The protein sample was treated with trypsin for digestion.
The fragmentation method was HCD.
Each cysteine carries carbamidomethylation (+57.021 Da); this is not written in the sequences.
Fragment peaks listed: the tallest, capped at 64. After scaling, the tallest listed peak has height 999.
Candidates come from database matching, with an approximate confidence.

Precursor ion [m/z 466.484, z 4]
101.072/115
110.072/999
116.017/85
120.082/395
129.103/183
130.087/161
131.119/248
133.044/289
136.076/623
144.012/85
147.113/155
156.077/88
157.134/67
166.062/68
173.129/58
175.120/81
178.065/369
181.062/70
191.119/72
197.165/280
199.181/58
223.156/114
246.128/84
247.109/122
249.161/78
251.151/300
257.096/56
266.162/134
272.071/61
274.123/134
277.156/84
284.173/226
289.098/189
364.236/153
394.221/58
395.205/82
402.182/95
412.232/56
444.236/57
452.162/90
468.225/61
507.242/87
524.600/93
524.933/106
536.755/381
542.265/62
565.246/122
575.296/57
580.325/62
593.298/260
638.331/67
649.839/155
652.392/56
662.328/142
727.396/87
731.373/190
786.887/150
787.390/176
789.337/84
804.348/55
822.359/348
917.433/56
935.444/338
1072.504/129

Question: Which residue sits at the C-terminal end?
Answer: K (lysine).

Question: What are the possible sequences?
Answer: ICQYLLHLCSYQHK
ID confidence: high, 99%

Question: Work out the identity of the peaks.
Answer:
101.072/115 Q immonium
110.072/999 H immonium
116.017/85 unassigned
120.082/395 unassigned
129.103/183 y1-H2O
130.087/161 y1-NH3
131.119/248 unassigned
133.044/289 C(cam) immonium
136.076/623 Y immonium
144.012/85 unassigned
147.113/155 y1
156.077/88 unassigned
157.134/67 unassigned
166.062/68 unassigned
173.129/58 unassigned
175.120/81 unassigned
178.065/369 unassigned
181.062/70 unassigned
191.119/72 unassigned
197.165/280 unassigned
199.181/58 unassigned
223.156/114 int LH-CO
246.128/84 a2
247.109/122 unassigned
249.161/78 int YL-CO
251.151/300 int LH
257.096/56 unassigned
266.162/134 y2-H2O
272.071/61 unassigned
274.123/134 b2
277.156/84 int YL
284.173/226 y2
289.098/189 int CQ
364.236/153 int LLH
394.221/58 y3-H2O
395.205/82 y3-NH3
402.182/95 b3
412.232/56 y3
444.236/57 unassigned
452.162/90 int CQY
468.225/61 y7++
507.242/87 unassigned
524.600/93 unassigned
524.933/106 unassigned
536.755/381 y8++
542.265/62 unassigned
565.246/122 b4
575.296/57 y4
580.325/62 unassigned
593.298/260 y9++
638.331/67 unassigned
649.839/155 y10++
652.392/56 unassigned
662.328/142 y5
727.396/87 unassigned
731.373/190 y11++
786.887/150 y12-NH3++
787.390/176 y12-NH3++ M+1
789.337/84 unassigned
804.348/55 y6-H2O
822.359/348 y6
917.433/56 y7-H2O
935.444/338 y7
1072.504/129 y8